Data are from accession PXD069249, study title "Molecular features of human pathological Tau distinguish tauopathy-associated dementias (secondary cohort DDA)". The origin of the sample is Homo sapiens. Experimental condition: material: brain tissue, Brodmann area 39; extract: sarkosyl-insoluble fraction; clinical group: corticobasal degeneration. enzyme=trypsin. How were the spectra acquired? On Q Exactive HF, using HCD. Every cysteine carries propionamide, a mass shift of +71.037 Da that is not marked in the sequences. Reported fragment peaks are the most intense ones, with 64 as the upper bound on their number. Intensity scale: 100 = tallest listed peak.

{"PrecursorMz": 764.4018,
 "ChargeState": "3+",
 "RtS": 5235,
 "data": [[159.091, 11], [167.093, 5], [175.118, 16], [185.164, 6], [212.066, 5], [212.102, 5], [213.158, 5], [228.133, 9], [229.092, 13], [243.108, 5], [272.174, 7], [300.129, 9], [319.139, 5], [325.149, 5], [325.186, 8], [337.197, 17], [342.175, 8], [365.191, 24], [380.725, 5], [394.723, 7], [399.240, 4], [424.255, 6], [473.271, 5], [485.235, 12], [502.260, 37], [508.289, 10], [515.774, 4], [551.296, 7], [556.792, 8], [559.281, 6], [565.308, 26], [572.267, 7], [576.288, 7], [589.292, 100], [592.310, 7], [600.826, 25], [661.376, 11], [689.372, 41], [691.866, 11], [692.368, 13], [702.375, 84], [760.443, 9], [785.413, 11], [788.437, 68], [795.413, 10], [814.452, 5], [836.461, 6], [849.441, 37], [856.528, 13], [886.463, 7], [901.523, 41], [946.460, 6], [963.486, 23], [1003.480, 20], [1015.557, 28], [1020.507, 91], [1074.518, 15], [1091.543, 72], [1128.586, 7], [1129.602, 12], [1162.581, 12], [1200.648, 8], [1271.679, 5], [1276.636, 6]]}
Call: VAGHPNIVINNAAGNFISPTER
Reliability: almost certain, 99%
Close rivals: none in contention
Mods: none
Precursor error: +0.8 ppm
Share of listed intensity explained: 88%
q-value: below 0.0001
From protein: 2,4-dienoyl-CoA reductase [(3E)-enoyl-CoA-producing], mitochondrial (DECR1, Q16698)
Protein positions: 134-155
Observed mass: 2290.184 Da
Residues whose order the peaks leave open: V1-G3, P5-N6, P19-E21
Peak identities: 175.118 is y1; 185.164 is internal IV-CO; 212.102 is internal PN; 213.158 is internal IV; 228.133 is b3; 229.092 is internal NN; 243.108 is internal AGN; 300.129 is internal NNA; 319.139 is internal GNF; 325.186 is internal PNI; 337.197 is a4; 342.175 is internal INN; 365.191 is b4; 394.723 is b8²⁺; 424.255 is internal PNIV; 485.235 is y4-NH3; 502.260 is y4; 508.289 is b10²⁺; 556.792 is b11-NH3²⁺; 565.308 is b11²⁺; 572.267 is y5-NH3; 576.288 is b6; 589.292 is y5; 592.310 is b12-NH3²⁺; 600.826 is b12²⁺; 661.376 is a7; 689.372 is b7; 702.375 is y6; 760.443 is a8; 788.437 is b8; 795.413 is b16²⁺; 849.441 is y7; 886.463 is b18-H2O²⁺; 901.523 is b9; 946.460 is y8-NH3; 963.486 is y8; 1003.480 is y9-NH3; 1015.557 is b10; 1020.507 is y9; 1074.518 is y10-NH3; 1091.543 is y10; 1129.602 is b11; 1162.581 is y11; 1200.648 is b12; 1271.679 is b13